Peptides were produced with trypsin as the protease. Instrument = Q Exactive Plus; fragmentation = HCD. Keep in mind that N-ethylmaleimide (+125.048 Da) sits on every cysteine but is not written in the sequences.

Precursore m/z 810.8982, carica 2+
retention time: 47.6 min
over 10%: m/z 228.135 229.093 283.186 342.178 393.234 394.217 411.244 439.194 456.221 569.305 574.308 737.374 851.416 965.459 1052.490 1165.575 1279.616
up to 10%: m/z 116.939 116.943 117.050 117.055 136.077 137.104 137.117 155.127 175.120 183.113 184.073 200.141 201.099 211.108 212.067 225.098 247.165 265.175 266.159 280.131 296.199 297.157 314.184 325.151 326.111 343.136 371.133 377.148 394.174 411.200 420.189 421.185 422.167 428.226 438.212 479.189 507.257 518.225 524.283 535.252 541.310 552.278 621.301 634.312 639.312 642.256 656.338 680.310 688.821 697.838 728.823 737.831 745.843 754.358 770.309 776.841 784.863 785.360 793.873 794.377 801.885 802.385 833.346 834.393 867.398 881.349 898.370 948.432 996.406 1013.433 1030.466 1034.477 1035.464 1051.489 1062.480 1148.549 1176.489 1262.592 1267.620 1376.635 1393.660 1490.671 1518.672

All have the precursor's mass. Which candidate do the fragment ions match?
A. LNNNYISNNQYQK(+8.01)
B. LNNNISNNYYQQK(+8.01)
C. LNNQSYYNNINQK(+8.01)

The peptide is LNNNISNNYYQQK(+8.01) (B). Match counts for b and y ions: 11 for A, 17 for B and 7 for C.

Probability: 99%
Interpreted peaks: [(155.127, "y1"), (283.186, "y2"), (411.244, "y3"), (574.308, "y4"), (737.374, "y5"), (851.416, "y6"), (965.459, "y7"), (1052.490, "y8"), (1165.575, "y9"), (1279.616, "y10"), (1393.660, "y11"), (754.358, "y12^2+"), (228.135, "b2"), (342.178, "b3"), (456.221, "b4"), (569.305, "b5"), (656.338, "b6"), (137.117, "y1-18"), (265.175, "y2-18"), (266.159, "y2-17"), (393.234, "y3-18"), (394.217, "y3-17"), (834.393, "y6-17"), (948.432, "y7-17"), (1034.477, "y8-18"), (1035.464, "y8-17"), (1148.549, "y9-17"), (1262.592, "y10-17"), (1376.635, "y11-17"), (688.821, "y11-17^2+"), (1490.671, "y12-17"), (745.843, "y12-17^2+"), (211.108, "b2-17"), (325.151, "b3-17"), (438.212, "b4-18"), (439.194, "b4-17"), (552.278, "b5-17"), (639.312, "b6-17"), (867.398, "b8-17"), (1030.466, "b9-17"), (200.141, "a2"), (314.184, "a3"), (428.226, "a4"), (541.310, "a5"), (801.885, "parent-18^2+"), (802.385, "parent-17^2+"), (201.099, "int NN-28"), (229.093, "int NN"), (343.136, "int NNN"), (420.189, "int YQQ"), (479.189, "int SNNY"), (136.077, "imm Y")]